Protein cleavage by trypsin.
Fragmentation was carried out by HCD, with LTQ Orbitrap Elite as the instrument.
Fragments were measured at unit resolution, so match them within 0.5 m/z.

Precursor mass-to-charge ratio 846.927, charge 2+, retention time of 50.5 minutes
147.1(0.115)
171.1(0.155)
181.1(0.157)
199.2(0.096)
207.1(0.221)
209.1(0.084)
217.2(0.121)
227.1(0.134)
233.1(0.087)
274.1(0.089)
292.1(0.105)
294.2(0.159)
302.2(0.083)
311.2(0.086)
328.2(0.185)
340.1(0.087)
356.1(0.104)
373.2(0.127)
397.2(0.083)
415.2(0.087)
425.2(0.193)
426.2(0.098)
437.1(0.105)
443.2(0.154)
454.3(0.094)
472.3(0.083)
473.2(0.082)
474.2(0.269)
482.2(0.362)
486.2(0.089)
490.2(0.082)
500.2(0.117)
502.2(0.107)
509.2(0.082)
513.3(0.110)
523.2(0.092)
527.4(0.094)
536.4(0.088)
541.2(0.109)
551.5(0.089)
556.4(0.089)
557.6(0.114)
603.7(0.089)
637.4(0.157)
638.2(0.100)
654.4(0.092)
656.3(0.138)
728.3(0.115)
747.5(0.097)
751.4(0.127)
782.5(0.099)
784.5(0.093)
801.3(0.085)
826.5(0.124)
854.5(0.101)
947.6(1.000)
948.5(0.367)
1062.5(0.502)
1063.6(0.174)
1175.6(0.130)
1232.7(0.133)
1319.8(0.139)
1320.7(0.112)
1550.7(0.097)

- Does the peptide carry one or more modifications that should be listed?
  Nope.

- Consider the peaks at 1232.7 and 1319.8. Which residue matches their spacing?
  Between the peaks lies a gap of 87.1, matching serine (S), for which the residue mass is 87.0.

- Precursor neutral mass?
  (m/z − 1.00728) × 2 = 1691.839 Da.

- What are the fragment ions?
  y1+ (147.1), y2+ (294.2), y4+ (536.4), y5+ (637.4), y6+ (751.4), y8+ (947.6), y8++ (474.2), y9+ (1062.5), y10+ (1175.6), y11+ (1232.7), y12+ (1319.8), y14++ (782.5), b2+ (227.1), b2-H2O+ (209.1), b3-H2O+ (356.1), b4-H2O+ (443.2), b5-H2O+ (500.2), b7-H2O+ (728.3), a2+ (199.2), a5+ (490.2), y8+ isotope (948.5), y9+ isotope (1063.6), y12+ isotope (1320.7)

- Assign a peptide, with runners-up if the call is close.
  EPFSGLDPVNTELFK (confidence 0.99)

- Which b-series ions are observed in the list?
  b2.

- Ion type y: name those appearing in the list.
  y1, y2, y4, y5, y6, y8, y9, y10, y11, y12 and y14.